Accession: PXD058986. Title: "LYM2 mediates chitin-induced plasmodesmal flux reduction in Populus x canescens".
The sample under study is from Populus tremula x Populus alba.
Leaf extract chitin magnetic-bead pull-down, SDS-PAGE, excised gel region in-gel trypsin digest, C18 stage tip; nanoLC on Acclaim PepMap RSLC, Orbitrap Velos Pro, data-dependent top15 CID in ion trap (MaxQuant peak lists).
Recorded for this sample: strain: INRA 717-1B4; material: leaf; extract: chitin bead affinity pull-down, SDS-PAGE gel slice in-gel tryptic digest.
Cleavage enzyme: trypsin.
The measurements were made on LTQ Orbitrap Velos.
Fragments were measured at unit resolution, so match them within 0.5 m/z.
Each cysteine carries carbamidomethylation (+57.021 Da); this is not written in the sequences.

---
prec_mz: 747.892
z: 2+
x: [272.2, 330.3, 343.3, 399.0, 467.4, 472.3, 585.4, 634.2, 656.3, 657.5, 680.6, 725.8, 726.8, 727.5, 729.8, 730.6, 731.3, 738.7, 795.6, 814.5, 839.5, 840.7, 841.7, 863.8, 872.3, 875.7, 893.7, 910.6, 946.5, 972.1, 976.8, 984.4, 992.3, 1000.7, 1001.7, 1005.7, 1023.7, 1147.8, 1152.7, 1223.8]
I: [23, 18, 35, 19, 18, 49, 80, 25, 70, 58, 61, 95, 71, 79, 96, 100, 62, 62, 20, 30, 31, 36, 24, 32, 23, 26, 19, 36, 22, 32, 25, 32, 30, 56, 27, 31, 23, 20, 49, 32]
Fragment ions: 272.2 (y(2)), 330.3 (b(3)-H2O), 343.3 (y(3)), 467.4 (a(4)), 472.3 (y(4)), 585.4 (y(5)), 656.3 (y(6)), 727.5 (y(7)), 738.7 (precursor-H2O++), 839.5 (b(7)), 840.7 (y(8)), 841.7 (y(8) M+1), 910.6 (b(8)), 1000.7 (y(9)), 1001.7 (y(9) M+1), 1005.7 (b(9)-H2O), 1023.7 (b(9)), 1147.8 (y(10)), 1152.7 (b(10)), 1223.8 (b(11))
Hits:
* FSLFCLAALEAPR (prob. 0.99)
Mods: only the fixed ones | Formula: C69H107N17O18S | Monoisotopic mass: 1493.7701 Da | Matched intensity: 48% | Bond coverage: 9 of 12 | Precursor neutral mass: 1493.769 Da | Residues the ladder does not order: F1-L3, P12-R13